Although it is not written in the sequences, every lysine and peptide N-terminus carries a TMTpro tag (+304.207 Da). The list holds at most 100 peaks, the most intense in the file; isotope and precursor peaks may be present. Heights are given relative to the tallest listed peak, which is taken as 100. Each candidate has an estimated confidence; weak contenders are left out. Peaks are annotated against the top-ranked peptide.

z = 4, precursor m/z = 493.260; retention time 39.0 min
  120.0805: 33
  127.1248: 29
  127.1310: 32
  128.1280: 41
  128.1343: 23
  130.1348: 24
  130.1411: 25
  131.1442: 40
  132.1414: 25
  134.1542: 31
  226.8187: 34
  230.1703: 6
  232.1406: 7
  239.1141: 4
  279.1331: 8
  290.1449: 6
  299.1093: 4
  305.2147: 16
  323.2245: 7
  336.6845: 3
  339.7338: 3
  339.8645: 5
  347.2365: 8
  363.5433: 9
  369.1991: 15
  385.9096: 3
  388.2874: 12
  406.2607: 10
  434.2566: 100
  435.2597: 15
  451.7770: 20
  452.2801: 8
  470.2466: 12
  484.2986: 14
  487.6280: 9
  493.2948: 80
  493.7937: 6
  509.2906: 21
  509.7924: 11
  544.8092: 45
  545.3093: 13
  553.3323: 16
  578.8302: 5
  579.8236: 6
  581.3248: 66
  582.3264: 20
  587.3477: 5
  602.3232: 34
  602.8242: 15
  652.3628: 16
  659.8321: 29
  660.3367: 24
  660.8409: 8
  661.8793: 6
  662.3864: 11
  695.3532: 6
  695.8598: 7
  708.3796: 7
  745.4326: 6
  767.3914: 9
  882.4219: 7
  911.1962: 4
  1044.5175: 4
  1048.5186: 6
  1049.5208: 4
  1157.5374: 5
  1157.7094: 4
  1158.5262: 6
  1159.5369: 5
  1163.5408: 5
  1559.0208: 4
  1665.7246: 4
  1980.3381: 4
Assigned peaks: y2 +GR (232.14), y3 +H (369.20), y4 +T (470.25), y5++ +K (451.78), y6++ +D (509.29), y6+++ (339.86), y7++ +A (544.81), y7+++ (363.54), y8++ +N(deam) (602.32), y9++ +D (659.83), y10++ +A (695.35), b1 +E (434.26), b2 +F (581.32), b3 +A (652.36), b4 +D (767.39), b5 +N(deam) (882.42), a1 (406.26), a2 (553.33), int(TH) (239.11), imm F (120.08), whole tag (305.21), reporter ion (127.12), reporter ion (127.13), reporter ion (128.13), reporter ion (128.13), reporter ion (130.13), reporter ion (130.14), reporter ion (131.14), reporter ion (132.14), reporter ion (134.15), b1 isotope (435.26), y5++ isotope (452.28), y6++ isotope (509.79), y7++ isotope (545.31), b2 isotope (582.33), y8++ isotope (602.82), y9++ isotope (660.34), y9++ 2nd isotope (660.84), y10++ isotope (695.86)
Match: EFADN(deam)ADKTHGR (prob. 99%)
Formula: C72[13C]14H134N20[15N]4O28 | Theoretical neutral mass: 1969.0150 Da | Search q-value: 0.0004 | Neutral mass: 1969.011 Da | Order not shown by the fragments: G11-R12

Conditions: Proteolytic enzyme: trypsin. Recorded on Orbitrap Fusion Lumos.